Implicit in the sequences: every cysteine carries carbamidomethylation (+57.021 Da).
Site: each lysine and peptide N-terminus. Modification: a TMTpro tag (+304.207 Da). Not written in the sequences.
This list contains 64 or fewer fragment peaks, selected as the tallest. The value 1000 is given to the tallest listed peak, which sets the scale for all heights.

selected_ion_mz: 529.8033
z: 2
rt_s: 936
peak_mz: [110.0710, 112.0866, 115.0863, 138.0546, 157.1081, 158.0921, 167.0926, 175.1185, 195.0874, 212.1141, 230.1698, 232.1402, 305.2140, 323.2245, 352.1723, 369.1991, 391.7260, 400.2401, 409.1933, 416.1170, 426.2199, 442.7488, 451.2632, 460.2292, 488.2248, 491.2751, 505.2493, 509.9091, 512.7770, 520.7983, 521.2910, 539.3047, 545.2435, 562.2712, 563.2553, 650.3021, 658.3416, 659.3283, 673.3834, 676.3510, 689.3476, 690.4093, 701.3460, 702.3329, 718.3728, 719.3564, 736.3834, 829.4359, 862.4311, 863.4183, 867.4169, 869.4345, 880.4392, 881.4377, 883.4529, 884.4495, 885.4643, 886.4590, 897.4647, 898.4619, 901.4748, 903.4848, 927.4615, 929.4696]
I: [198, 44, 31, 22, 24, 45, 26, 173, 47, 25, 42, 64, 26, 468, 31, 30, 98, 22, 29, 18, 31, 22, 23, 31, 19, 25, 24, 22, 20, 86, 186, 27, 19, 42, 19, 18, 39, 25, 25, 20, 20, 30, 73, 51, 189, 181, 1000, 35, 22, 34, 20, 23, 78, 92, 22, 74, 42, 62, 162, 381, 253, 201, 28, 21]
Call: QSLGHGR (confidence 0.98)
PTMs: only the fixed ones
Calculated mass: 1057.5953 Da
Matched intensity: 20%
Bonds covered: 5 of 6
From protein: Hornerin (HRNR, Q86YZ3)
Position in protein: 292-298
Taxon: Homo sapiens
Precursor neutral mass: 1057.592 Da
Order not fixed by the main ion series: Q1-S2
Fragment annotation: imm(H) 110.0710 | imm(R-NH3) 112.0866 | y1-H2O 157.1081 | y1-NH3 158.0921 | y1 175.1185 | y2 232.1402 | cleaved tag 305.2140 | y3-NH3 352.1723 | y3 369.1991 | y4-NH3 409.1933 | y4 426.2199 | b6²⁺ 442.7488 | parent-H2O²⁺ 520.7983 | parent-NH3²⁺ 521.2910 | y5 539.3047 | b4-NH3 673.3834 | b4 690.4093

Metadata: Biological source: Homo sapiens. The peptides come from proteins digested with trypsin. The instrument in this experiment was Orbitrap Exploris 480; ions were fragmented by HCD.